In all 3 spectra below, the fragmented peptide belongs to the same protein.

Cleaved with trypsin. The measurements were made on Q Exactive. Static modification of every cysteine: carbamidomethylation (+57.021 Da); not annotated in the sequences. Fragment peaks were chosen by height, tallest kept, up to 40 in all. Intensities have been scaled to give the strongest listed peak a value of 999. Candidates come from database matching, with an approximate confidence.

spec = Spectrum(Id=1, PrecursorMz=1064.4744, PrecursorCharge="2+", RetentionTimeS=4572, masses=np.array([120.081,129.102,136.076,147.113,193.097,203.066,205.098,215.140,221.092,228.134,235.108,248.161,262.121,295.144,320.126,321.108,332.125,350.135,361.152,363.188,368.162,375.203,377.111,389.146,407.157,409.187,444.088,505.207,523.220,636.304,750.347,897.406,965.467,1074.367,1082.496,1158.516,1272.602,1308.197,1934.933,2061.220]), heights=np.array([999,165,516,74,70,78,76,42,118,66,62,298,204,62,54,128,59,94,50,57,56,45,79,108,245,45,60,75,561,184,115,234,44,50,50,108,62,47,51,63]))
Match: SDFGYADTLNFFNICDTK
Reliability: high
Could also be: -
Peaks accounted for:
mz,ion
120.081,Imm-F
129.102,y1-18
136.076,Imm-Y
147.113,y1
193.097,int. GY-28
203.066,b2
205.098,int. FG
215.140,int. TL
221.092,int. GY
228.134,int. LN
235.108,int. YA
248.161,y2
262.121,int. NF
295.144,int. FF
320.126,int. DFG
332.125,b3-18
350.135,b3
363.188,y3
368.162,int. FGY
375.203,int. LNF
377.111,int. CDT
389.146,b4-18
407.157,b4
409.187,int. NFF
505.207,y4-18
523.220,y4
636.304,y5
750.347,y6

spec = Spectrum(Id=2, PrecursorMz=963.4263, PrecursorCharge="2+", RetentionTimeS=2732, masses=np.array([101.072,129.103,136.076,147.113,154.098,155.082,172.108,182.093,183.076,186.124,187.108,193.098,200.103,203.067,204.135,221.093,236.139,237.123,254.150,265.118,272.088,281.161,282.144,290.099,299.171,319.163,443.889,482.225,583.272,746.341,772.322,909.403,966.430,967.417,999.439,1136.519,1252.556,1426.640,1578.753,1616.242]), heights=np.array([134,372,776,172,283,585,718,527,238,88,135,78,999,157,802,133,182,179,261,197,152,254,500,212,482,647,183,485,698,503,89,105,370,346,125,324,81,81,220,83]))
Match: QAVSDSSDGIGYYTYDGK
Reliability: high
Could also be: -
Peaks accounted for:
mz,ion
101.072,a1
129.103,y1-18
136.076,Imm-Y
147.113,y1
172.108,a2
182.093,b2-18
183.076,b2-17
186.124,y2-18
187.108,y2-17
193.098,int. GY-28
200.103,b2
203.067,int. SD
204.135,y2
221.093,int. GY
237.123,int. YT-28
265.118,int. YT
272.088,int. SDS-18
281.161,b3-18
282.144,b3-17
290.099,int. SDS
299.171,b3
319.163,y3
482.225,y4
583.272,y5
746.341,y6
909.403,y7
966.430,y8
999.439,b11-18
1136.519,y10

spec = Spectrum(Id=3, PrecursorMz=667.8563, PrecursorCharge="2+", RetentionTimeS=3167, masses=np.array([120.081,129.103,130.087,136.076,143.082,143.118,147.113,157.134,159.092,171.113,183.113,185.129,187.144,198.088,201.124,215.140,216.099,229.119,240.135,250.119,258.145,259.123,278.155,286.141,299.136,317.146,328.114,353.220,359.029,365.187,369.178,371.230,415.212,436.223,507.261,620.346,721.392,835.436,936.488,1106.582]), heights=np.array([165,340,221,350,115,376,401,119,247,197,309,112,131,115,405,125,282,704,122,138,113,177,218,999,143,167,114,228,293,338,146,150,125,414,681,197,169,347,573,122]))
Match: LDGLTNTIAASMK
Reliability: high
Could also be: -
Peaks accounted for:
mz,ion
129.103,y1-18
130.087,y1-17
143.082,int. AA
143.118,int. GL-28
147.113,y1
157.134,int. IA-28
171.113,int. GL
185.129,int. IA
187.144,int. LT-28
198.088,int. TN-18
201.124,a2
215.140,int. LT
216.099,int. TN
229.119,b2
258.145,a3
278.155,y2
286.141,b3
299.136,int. TNT-18
317.146,int. TNT
365.187,y3
436.223,y4
507.261,y5
620.346,y6
721.392,y7
835.436,y8
936.488,y9
1106.582,y11

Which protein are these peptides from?
Methyl-accepting chemotaxis protein (HMPREF9195_00082, A0AA87NUZ2, Treponema medium).

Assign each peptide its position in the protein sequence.
SDFGYADTLNFFNICDTK (95-112), QAVSDSSDGIGYYTYDGK (239-256), LDGLTNTIAASMK (648-660).

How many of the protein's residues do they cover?
That is 49 of 699 residues, so 7%.